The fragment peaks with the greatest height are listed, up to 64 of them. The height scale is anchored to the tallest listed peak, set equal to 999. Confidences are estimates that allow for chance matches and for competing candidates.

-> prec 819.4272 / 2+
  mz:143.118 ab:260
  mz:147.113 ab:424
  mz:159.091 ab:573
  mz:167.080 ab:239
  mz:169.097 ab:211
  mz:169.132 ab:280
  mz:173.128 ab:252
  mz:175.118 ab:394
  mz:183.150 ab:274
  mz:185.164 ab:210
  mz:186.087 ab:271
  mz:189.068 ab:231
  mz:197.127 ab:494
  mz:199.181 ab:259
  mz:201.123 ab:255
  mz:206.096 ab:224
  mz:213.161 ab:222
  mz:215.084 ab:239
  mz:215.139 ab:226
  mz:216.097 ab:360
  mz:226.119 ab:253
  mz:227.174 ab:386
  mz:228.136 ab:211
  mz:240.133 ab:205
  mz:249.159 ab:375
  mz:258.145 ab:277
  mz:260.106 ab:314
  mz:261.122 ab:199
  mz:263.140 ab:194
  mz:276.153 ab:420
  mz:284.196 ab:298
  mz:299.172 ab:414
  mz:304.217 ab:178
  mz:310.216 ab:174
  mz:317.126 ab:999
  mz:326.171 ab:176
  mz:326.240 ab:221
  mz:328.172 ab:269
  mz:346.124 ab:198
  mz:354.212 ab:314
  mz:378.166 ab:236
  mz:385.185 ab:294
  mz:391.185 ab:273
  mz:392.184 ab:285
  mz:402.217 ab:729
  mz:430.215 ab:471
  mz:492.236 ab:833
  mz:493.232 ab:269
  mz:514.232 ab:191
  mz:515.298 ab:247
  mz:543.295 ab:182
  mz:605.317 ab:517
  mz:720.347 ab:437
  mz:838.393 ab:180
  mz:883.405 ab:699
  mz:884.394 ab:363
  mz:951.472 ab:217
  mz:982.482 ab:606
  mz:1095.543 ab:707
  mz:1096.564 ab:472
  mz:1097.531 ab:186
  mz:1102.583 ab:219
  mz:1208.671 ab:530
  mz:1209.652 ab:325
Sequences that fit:
  GAMGIILVYDITDEK - 0.99
Error: +1.0 ppm; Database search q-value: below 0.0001; Protein's organism: Homo sapiens; Neutral mass: 1636.840 Da; Order taken from the database: G1-M3
Peak annotations:
  147.113 y(1)
  276.153 y(2)
  391.185 y(3)
  492.236 y(4)
  605.317 y(5)
  720.347 y(6)
  883.405 y(7)
  982.482 y(8)
  1095.543 y(9)
  260.106 b(3)
  317.126 b(4)
  430.215 b(5)
  543.295 b(6)
  258.145 y(2)-H2O
  402.217 a(5)
  515.298 a(6)
  284.196 int(GII)
  346.124 int(TDE)
  378.166 int(VYD)
  392.184 int(YDI)
  493.232 int(YDIT)

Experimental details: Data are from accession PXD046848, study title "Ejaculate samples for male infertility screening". Source species: Homo sapiens. Experimental condition: material: whole ejaculate; clinical group: healthy normozoospermic fertile. The proteins underwent trypsin digestion. The instrument used was Q Exactive HF.